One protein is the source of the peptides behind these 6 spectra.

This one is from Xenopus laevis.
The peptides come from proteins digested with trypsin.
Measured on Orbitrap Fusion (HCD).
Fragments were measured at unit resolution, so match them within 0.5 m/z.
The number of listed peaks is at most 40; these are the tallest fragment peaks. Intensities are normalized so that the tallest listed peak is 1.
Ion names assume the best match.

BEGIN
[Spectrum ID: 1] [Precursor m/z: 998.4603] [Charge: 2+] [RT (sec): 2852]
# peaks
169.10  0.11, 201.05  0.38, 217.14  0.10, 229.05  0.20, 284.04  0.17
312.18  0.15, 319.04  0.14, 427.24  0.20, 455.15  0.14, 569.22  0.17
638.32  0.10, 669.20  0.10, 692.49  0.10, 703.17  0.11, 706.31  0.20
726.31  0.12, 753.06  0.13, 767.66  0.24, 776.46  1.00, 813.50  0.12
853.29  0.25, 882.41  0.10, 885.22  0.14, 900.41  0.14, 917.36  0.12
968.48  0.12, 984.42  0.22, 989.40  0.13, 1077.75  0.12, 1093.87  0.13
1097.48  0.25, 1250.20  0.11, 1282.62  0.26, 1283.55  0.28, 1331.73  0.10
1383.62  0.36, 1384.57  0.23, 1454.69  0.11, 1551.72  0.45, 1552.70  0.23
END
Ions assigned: [(319.04, "y3"), (569.22, "y5"), (706.31, "y6"), (853.29, "y7"), (984.42, "y8"), (1097.48, "y9"), (1282.62, "y11"), (1383.62, "y12"), (692.49, "y12++"), (1454.69, "y13"), (1551.72, "y14"), (776.46, "y14++"), (229.05, "b2"), (312.18, "b3-H2O"), (427.24, "b4-H2O"), (882.41, "b9-NH3"), (201.05, "a2"), (989.40, "prec-H2O++"), (1384.57, "y12 13C"), (1552.70, "y14 13C")]
Potential peptides:
#1 EVTDPATGQIMFHSYGDK: 0.99

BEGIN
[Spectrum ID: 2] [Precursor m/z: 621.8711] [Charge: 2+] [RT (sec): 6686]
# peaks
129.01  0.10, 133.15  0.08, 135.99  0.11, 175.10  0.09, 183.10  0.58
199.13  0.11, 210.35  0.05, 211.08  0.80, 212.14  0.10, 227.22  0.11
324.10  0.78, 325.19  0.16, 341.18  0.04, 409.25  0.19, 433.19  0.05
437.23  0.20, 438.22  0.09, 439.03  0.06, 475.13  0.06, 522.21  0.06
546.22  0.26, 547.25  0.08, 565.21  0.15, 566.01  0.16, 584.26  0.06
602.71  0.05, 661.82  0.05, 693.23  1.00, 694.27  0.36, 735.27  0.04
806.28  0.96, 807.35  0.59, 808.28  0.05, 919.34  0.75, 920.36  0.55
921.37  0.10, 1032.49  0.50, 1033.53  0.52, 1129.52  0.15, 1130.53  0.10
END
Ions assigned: [(175.10, "y1"), (475.13, "y3"), (546.22, "y4"), (693.23, "y5"), (806.28, "y6"), (919.34, "y7"), (1032.49, "y8"), (1129.52, "y9"), (565.21, "y9++"), (211.08, "b2"), (324.10, "b3"), (437.23, "b4"), (183.10, "a2"), (409.25, "a4"), (522.21, "a5"), (547.25, "y4 13C"), (694.27, "y5 13C"), (807.35, "y6 13C"), (920.36, "y7 13C"), (1130.53, "y9 13C")]
Potential peptides:
#1 LPLLIFANWR: 0.99

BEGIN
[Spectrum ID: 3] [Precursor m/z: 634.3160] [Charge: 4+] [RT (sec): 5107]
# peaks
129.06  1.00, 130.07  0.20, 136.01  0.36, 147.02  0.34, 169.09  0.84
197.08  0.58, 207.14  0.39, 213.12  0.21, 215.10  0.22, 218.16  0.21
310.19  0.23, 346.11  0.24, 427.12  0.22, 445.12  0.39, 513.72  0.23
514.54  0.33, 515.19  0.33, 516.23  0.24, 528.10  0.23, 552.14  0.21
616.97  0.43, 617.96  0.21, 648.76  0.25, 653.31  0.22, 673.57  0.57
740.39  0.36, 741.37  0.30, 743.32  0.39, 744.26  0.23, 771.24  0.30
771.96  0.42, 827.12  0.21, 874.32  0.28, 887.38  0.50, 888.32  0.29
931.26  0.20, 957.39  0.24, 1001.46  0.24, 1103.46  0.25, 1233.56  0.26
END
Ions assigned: [(147.02, "y1"), (218.16, "y2"), (445.12, "y4"), (516.23, "y5"), (653.31, "y6"), (740.39, "y7"), (887.38, "y8"), (1103.46, "y10"), (552.14, "y10++"), (616.97, "y11++"), (673.57, "y12++"), (771.24, "y14++"), (514.54, "y14+++"), (129.06, "y1-H2O"), (427.12, "y4-H2O"), (743.32, "b6-H2O"), (874.32, "b7-H2O"), (1001.46, "b17-NH3++ or b17-H2O++"), (136.01, "Y immonium"), (888.32, "y8 13C")]
Potential peptides:
#1 EQYKPDMTPVLECIFSHAQVAK: 0.99

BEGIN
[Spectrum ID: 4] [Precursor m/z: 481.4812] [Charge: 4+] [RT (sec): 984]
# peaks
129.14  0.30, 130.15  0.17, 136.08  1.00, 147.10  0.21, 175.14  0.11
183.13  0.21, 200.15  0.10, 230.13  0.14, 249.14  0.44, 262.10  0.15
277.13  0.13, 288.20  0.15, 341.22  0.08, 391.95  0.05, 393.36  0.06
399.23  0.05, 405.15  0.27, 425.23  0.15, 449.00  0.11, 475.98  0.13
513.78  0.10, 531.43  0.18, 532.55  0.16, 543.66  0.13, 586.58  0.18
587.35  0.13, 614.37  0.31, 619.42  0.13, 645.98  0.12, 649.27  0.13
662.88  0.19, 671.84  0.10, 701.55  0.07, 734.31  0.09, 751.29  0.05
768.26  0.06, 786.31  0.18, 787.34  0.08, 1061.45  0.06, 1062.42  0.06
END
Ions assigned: [(147.10, "y1"), (262.10, "y2"), (425.23, "y3"), (649.27, "y5"), (786.31, "y6"), (1061.45, "y8"), (531.43, "y8++"), (645.98, "y10++"), (277.13, "b2"), (405.15, "b3"), (734.31, "b6"), (129.14, "y1-H2O"), (768.26, "y6-H2O"), (249.14, "a2"), (136.08, "Y immonium"), (787.34, "y6 13C")]
Potential peptides:
#1 YLQVETQFQHSHYDK: 0.99

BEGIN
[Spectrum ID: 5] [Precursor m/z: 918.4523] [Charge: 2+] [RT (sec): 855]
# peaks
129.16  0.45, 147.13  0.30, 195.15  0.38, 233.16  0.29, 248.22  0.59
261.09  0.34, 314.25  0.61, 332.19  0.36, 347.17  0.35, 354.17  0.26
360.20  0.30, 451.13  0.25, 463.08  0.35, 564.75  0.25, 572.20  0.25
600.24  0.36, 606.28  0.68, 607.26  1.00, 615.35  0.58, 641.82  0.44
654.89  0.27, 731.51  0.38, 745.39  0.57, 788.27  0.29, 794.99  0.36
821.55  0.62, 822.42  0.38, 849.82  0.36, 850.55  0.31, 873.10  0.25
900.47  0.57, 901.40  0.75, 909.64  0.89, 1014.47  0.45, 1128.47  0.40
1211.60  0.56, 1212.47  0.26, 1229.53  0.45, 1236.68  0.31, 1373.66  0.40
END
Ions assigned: [(147.13, "y1"), (248.22, "y2"), (347.17, "y3"), (607.26, "y5"), (1236.68, "y11"), (1373.66, "y12"), (821.55, "y14++"), (849.82, "y15++"), (195.15, "b2"), (332.19, "b3"), (463.08, "b4"), (600.24, "b5"), (788.27, "b7"), (901.40, "b8"), (451.13, "b8++"), (1014.47, "b9"), (1128.47, "b10"), (564.75, "b10++"), (1229.53, "b11"), (615.35, "b11++"), (745.39, "b13++"), (794.99, "b14++"), (129.16, "y1-H2O"), (1211.60, "b11-H2O"), (654.89, "b12-H2O++"), (572.20, "a5"), (909.64, "prec-H2O++"), (1212.47, "b11-H2O 13C")]
Potential peptides:
#1 HGHMHGMLINTPYVTK: 0.99

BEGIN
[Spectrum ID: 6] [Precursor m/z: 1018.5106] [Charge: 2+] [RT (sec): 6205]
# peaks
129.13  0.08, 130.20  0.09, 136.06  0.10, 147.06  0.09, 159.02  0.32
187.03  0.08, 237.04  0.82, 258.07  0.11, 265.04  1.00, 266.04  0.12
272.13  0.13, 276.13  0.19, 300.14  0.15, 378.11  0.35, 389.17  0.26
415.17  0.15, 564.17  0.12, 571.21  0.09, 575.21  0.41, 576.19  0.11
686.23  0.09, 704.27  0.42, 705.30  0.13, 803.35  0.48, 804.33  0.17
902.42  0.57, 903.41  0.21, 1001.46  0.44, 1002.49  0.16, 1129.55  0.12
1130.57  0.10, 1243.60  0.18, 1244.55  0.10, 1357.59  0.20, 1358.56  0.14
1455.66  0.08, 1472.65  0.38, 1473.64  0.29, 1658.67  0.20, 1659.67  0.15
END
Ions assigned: [(147.06, "y1"), (276.13, "y2"), (389.17, "y3"), (575.21, "y4"), (704.27, "y5"), (803.35, "y6"), (902.42, "y7"), (1001.46, "y8"), (1129.55, "y9"), (1243.60, "y10"), (1357.59, "y11"), (1472.65, "y12"), (1658.67, "y13"), (265.04, "b2"), (378.11, "b3"), (564.17, "b4"), (129.13, "y1-H2O"), (258.07, "y2-H2O"), (686.23, "y5-H2O"), (1455.66, "y12-NH3"), (237.04, "a2"), (136.06, "Y immonium"), (159.02, "W immonium"), (576.19, "y4 13C"), (705.30, "y5 13C"), (804.33, "y6 13C"), (903.41, "y7 13C"), (1002.49, "y8 13C"), (1130.57, "y9 13C"), (1244.55, "y10 13C"), (1358.56, "y11 13C"), (1473.64, "y12 13C"), (1659.67, "y13 13C")]
Potential peptides:
#1 TYLWDNNQVVVEWLEK: 0.99

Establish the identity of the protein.
acetyl-CoA carboxylase (LOC108715603, A0A1L8HZX3).